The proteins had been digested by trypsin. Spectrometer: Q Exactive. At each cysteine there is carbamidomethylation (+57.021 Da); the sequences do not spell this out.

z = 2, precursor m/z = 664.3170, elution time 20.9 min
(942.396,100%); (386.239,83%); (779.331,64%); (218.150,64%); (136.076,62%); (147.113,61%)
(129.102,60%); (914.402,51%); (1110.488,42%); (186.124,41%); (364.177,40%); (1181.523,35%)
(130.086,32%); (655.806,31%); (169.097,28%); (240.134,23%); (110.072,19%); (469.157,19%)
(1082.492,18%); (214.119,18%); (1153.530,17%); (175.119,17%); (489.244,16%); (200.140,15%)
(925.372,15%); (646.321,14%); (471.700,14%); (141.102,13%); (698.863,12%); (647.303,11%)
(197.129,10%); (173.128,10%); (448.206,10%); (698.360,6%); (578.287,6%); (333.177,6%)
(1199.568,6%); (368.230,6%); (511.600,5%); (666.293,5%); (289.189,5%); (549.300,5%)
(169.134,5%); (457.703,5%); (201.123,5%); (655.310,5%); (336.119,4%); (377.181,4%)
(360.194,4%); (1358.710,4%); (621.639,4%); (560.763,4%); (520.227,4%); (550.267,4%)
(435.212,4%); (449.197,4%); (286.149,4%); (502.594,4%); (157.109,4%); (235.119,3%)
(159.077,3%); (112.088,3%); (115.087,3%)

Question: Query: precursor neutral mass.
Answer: By the relation M = (m/z − 1.00728) × 2, M is 1326.619 Da.

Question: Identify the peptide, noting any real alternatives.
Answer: RETYDNYPAAK (confident, 99%)

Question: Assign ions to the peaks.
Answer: imm(R-NH3) 112.09; y1-H2O 129.10; y1-NH3 130.09; imm(Y) 136.08; internal PA-CO 141.10; y1 147.11; internal PA 169.10; y2-H2O 200.14; y2-NH3 201.12; y2 218.15; internal PAA 240.13; b2 286.15; y3 289.19; y4-H2O 368.23; y4 386.24; b7^2 471.70; b8^2 520.23; y5 549.30; b4 550.27; y6-NH3 646.32; prec-H2O^2 655.31; prec-NH3^2 655.81; b6 779.33; a7 914.40; b7-NH3 925.37; b7 942.40; a9 1082.49; b9 1110.49; a10 1153.53; b10 1181.52

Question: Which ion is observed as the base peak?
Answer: The m/z 942.396 peak is b7, meaning the first 7 residues (RETYDNY), charge 1+.

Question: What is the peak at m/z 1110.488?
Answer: Ion b9 is the peak at m/z 1110.488: the first 9 residues (RETYDNYPA), charge 1+.